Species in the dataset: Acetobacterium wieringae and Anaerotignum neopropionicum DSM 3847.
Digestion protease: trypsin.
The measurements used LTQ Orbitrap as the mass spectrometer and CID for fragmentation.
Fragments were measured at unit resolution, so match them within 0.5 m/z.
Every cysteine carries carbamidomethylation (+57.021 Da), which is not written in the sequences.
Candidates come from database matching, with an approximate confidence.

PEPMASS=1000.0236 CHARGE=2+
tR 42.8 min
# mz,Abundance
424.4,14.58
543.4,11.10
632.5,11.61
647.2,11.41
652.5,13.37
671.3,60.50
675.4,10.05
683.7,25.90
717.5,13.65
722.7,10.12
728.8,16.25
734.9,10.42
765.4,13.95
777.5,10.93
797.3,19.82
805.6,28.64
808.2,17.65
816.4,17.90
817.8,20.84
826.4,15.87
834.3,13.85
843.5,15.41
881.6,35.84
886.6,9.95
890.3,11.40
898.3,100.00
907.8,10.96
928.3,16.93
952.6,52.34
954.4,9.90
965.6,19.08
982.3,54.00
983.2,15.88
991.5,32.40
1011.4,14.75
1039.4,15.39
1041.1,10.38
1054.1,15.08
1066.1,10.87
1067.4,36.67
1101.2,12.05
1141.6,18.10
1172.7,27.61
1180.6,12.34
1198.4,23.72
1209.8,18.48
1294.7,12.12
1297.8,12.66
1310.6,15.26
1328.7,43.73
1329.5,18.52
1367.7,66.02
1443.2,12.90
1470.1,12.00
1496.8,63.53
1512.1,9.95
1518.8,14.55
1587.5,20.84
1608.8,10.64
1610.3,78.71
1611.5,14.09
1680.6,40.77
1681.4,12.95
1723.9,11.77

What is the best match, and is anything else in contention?
KALVMQPLASQEAEIANW
Chance of being right: 0.99

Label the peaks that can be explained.
* 543.4 = b5
* 632.5 = y5
* 671.3 = b6
* 805.6 = b15^2
* 881.6 = b8
* 898.3 = b17^2
* 952.6 = b9
* 991.5 = prec-H2O^2
* 1039.4 = b10
* 1310.6 = y12-H2O
* 1328.7 = y12
* 1367.7 = b13
* 1496.8 = b14
* 1587.5 = y14
* 1680.6 = b16
* 1681.4 = b16 13C

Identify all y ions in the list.
y5, y12 and y14.

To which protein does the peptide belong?
Pyruvate:ferredoxin oxidoreductase (nifJ_3, A0A136WEC6, Anaerotignum neopropionicum), residues 762 to 779.